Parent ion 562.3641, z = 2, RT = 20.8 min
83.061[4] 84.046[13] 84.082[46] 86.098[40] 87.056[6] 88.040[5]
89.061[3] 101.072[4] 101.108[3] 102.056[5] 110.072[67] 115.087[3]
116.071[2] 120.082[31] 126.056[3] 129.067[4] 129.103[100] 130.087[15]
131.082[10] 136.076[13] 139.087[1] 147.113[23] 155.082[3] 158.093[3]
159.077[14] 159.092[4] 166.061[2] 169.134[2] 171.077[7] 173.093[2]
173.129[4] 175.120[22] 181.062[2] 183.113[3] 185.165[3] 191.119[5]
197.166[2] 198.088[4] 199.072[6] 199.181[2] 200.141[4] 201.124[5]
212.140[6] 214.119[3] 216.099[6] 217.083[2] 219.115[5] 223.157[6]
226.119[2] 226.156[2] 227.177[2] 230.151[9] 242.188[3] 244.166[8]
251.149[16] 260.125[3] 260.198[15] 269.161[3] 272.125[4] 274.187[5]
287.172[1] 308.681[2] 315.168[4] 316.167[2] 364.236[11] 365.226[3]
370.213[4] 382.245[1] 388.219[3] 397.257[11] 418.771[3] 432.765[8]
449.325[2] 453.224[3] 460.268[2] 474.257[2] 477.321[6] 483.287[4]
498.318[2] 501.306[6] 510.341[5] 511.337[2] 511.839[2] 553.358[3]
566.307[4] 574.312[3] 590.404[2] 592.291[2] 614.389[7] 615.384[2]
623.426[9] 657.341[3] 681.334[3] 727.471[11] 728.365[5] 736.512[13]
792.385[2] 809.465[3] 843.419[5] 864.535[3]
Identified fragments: 147.113: y1, 260.198: y2, 397.257: y3, 510.341: y4, 623.426: y5, 736.512: y6, 511.839: y9^2, 159.077: b2, 260.125: b3, 388.219: b4, 501.306: b5, 614.389: b6, 727.471: b7, 364.236: b7^2, 864.535: b8, 432.765: b8^2, 129.103: y1-H2O, 130.087: y1-NH3, 242.188: y2-H2O, 370.213: b4-H2O, 483.287: b5-H2O, 131.082: a2, 553.358: precursor-H2O^2, 269.161: int GTK-H2O, 287.172: int GTK, 477.321: int IIIH, 84.082: immonium K-NH3, 86.098: immonium L/I, 101.108: immonium K, 110.072: immonium H
Top hit: TGTKIIIHLK
Probability correct: 0.99
Modified residues: none
Precursor mass error: +1.0 ppm
Bond coverage: 9 of 9
Protein match: Heat shock protein 75 kDa, mitochondrial (TRAP1, Q12931)
Species: Homo sapiens
Precursor neutral mass: 1122.714 Da
Residues whose order the peaks leave open: none

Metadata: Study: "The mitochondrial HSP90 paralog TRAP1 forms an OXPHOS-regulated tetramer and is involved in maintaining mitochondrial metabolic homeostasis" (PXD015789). Origin (species): Homo sapiens. The sample: strain: HEK293T; material: mitochondrial lysate pull-down; treatment: bait: TRAP1 E115A/R402A (low ATPase). The digestion used trypsin. Note that the data were acquired on Q Exactive with HCD fragmentation.